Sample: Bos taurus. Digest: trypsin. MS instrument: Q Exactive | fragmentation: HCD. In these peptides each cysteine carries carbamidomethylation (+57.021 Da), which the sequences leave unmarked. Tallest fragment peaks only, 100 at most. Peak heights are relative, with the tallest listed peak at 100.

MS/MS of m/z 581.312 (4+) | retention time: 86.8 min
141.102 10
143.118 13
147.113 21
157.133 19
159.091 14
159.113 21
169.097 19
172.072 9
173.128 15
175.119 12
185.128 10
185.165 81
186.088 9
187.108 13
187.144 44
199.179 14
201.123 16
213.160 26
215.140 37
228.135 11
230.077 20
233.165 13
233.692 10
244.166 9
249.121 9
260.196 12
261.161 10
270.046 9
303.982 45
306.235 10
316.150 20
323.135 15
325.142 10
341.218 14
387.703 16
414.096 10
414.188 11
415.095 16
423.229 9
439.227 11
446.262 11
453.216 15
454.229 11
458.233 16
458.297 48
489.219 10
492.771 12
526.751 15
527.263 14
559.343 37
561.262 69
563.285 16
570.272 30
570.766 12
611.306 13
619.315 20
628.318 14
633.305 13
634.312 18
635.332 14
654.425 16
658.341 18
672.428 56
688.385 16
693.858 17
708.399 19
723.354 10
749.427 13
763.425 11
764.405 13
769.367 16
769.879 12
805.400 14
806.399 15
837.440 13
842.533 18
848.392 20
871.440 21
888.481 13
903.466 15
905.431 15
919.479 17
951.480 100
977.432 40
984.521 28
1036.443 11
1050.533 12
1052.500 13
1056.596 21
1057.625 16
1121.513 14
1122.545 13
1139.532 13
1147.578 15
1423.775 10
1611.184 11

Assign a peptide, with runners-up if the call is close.
AIHIHSDMFSVQNGLLTPTLK (99%)

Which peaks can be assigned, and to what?
561.262 -> b10-H2O++; 672.428 -> y6; 458.297 -> y4; 559.343 -> y5; 570.272 -> b10++; 147.113 -> y1; 157.133 -> a2; 842.533 -> y8; 654.425 -> y6-H2O; 387.703 -> b7++; 769.367 -> b14++; 453.216 -> b8++; 526.751 -> b9++; 905.431 -> b8; 1121.513 -> b10-H2O; 1052.500 -> b9; 1139.532 -> b10; 260.196 -> y2; 185.128 -> b2

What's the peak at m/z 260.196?
Identity of m/z 260.196: y2 - the last 2 residues (LK), charge 1+.

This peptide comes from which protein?
Long-chain-fatty-acid--CoA ligase (ACSL6, A0A3Q1NEA4), residues 748 to 768.

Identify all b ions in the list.
b2, b7, b8, b9, b10 and b14.